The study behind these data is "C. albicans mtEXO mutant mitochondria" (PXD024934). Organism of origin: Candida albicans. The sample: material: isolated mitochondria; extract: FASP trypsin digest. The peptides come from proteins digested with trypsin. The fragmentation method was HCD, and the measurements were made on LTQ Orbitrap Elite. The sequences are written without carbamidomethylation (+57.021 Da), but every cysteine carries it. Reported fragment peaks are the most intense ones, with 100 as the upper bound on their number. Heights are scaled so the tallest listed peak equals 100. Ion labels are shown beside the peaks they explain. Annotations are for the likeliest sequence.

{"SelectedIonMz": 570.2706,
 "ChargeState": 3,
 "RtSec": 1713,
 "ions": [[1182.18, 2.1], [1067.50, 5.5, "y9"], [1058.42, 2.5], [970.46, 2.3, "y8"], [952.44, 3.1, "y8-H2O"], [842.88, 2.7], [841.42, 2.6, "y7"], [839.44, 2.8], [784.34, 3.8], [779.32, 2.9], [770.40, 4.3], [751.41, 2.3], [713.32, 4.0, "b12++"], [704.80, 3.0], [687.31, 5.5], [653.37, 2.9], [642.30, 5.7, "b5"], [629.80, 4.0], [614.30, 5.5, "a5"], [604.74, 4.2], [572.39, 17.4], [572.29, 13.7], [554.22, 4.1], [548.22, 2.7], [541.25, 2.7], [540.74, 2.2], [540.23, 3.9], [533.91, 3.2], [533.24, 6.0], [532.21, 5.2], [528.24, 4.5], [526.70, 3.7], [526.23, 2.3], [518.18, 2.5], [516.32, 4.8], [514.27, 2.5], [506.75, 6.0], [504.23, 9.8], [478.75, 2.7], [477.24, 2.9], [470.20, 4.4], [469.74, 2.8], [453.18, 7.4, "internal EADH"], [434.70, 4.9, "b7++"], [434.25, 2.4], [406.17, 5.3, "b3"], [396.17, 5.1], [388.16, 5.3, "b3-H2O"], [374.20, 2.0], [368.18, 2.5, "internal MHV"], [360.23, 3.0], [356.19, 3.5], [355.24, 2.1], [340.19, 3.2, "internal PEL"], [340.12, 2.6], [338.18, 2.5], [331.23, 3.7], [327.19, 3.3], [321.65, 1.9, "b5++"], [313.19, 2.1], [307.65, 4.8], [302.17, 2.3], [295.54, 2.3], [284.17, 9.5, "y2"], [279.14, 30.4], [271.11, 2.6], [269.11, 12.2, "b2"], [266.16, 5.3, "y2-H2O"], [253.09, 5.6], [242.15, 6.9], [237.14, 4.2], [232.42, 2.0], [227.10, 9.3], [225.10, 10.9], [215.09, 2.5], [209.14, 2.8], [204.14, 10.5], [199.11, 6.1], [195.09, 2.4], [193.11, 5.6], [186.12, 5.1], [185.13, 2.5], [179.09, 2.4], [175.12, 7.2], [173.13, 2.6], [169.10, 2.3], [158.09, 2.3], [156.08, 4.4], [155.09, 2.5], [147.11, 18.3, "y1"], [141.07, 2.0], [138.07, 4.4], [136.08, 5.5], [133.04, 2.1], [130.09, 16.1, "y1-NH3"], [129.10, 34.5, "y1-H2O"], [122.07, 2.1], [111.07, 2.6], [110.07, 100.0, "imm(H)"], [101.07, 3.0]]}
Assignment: HMHVHPELEEADHK
ID confidence: 0.99
Modifications: none
Theoretical neutral mass: 1707.7787 Da
Intensity explained: 42%
Backbone bonds with an ion: 7 of 13
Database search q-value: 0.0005
Protein match: DUF676 domain-containing protein (CAALFM_C300890CA, A0A1D8PJ34)
Residues: 451-464
Measured neutral mass: 1707.790 Da
Order not shown by the fragments: H1-M2, V4-H5, L8-D12